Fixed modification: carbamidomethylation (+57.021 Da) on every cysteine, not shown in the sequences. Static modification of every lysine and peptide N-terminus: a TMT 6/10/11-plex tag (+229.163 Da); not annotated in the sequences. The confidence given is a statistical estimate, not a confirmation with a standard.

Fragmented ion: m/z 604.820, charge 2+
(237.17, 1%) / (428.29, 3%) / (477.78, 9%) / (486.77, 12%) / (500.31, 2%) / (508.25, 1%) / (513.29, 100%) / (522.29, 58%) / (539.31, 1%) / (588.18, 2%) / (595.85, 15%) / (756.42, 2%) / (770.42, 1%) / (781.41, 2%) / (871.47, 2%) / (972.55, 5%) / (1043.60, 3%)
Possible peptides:
1. GLNELDTAF	90%
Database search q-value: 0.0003 | Specificity: one end was not made by the enzyme
Peak labels: y2 at 237.17, parent-H2O 2+ at 595.85, b5 at 756.42, b6 at 871.47, b7 at 972.55, b8 at 1043.60

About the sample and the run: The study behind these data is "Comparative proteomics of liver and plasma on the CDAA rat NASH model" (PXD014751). The sample under study is from Rattus norvegicus. The sample: strain: Han Wistar (RjHan:WI); time: 12 weeks on diet; diet: CDAA and CSAA animals mixed in one TMT plex. The proteins underwent trypsin digestion. The peptide ions were fragmented by CID; the mass spectrometer was Orbitrap Fusion Lumos. Fragment m/z values are accurate only to about 0.5.